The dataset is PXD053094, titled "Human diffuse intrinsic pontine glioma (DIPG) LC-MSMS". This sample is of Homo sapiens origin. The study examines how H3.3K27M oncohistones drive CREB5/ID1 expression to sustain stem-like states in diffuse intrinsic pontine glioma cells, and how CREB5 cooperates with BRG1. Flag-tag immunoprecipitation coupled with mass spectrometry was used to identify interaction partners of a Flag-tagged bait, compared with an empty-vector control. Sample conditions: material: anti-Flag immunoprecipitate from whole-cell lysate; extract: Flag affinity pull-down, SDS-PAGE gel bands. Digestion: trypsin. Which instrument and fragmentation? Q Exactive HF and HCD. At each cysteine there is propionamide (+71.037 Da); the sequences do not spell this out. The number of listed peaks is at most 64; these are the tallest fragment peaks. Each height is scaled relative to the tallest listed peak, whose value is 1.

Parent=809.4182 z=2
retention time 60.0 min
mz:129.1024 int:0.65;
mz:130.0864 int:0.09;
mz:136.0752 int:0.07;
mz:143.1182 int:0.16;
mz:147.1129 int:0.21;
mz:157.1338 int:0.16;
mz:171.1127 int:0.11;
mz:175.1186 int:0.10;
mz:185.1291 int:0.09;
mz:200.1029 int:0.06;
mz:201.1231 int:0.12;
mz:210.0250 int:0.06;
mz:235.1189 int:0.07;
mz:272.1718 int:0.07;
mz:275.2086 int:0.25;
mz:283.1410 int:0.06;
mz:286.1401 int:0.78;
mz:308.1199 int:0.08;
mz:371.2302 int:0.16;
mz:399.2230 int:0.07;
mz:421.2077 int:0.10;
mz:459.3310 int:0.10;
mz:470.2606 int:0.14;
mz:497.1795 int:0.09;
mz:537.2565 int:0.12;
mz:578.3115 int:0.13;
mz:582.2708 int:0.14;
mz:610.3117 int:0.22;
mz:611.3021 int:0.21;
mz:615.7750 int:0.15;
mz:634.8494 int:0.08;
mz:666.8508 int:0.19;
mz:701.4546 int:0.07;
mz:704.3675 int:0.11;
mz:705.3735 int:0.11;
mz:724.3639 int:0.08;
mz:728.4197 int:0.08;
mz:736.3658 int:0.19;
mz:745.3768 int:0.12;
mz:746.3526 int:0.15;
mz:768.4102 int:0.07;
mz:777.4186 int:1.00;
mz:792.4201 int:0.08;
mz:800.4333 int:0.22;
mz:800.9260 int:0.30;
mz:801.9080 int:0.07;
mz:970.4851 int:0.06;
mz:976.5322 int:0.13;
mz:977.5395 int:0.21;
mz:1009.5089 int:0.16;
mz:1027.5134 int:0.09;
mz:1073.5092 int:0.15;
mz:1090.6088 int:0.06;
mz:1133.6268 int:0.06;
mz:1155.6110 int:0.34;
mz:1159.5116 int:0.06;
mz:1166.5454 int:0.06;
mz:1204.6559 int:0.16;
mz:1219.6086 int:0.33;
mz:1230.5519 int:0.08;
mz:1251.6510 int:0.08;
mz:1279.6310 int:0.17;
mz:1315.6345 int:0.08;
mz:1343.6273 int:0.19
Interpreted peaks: {"y1": 147.1129, "y2": 275.2086, "y4": 459.3310, "y6": 701.4546, "y10": 1219.6086, "y10++": 610.3117, "y11++": 666.8508, "y12++": 724.3639, "b2": 171.1127, "b3": 286.1401, "b4": 399.2230, "b10": 1159.5116, "b11": 1230.5519, "b11++": 615.7750, "b12": 1343.6273, "b13++": 736.3658, "y1-H2O": 129.1024, "y1-NH3": 130.0864, "y10-CH4SO": 1155.6110, "y10-CH4SO++": 578.3115, "y11-CH4SO++": 634.8494, "b11-CH4SO": 1166.5454, "b12-CH4SO": 1279.6310, "a2": 143.1182, "a4": 371.2302, "a12": 1315.6345, "p-CH4SO++": 777.4186}
Leading candidate: AVDIPHM(ox)DIEALKK with a sodium ion in place of a proton (+21.982 Da); the site is not settled
Confidence: 85%
Lower-ranked matches: nothing close
Source protein: Large ribosomal subunit protein uL1 (RPL10A, P62906)
Organism: Homo sapiens
Precursor neutral mass: 1616.822 Da